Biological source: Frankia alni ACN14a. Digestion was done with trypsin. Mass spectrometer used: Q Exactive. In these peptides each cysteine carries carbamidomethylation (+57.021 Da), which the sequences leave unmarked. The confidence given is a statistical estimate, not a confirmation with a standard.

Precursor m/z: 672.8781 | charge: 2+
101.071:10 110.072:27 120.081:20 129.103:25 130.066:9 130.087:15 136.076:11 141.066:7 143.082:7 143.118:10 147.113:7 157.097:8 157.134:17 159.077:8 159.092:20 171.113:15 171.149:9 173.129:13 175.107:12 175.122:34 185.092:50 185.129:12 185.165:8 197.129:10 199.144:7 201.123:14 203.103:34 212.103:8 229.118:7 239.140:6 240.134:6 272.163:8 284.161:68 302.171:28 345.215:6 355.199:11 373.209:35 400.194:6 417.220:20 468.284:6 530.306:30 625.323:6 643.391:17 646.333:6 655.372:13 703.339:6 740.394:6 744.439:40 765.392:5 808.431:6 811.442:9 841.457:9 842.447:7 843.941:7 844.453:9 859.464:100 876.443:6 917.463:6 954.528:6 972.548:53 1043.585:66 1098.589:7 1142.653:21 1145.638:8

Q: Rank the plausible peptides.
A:
#1 TTVAIDTIINQR: almost certain, 99%

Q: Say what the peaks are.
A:
Q immonium 101.071
internal VA-CO 143.118
internal AI-CO 157.134
internal VA 171.113
internal TV-CO 173.129
a2 175.107
y1 175.122
b2-H2O 185.092
internal AI 185.129
internal TV 201.123
b2 203.103
internal ID 229.118
internal TVA 272.163
b3-H2O 284.161
b3 302.171
a4 345.215
b4-H2O 355.199
b4 373.209
y3-NH3 400.194
y3 417.220
b5-H2O 468.284
y4 530.306
y5 643.391
y6 744.439
y7-H2O 841.457
y7 859.464
y8 972.548
y9 1043.585
y10 1142.653

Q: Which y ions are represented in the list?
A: y1, y3, y4, y5, y6, y7, y8, y9 and y10.

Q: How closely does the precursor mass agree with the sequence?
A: With a calculated m/z of 672.8777, the error comes to +0.6 ppm.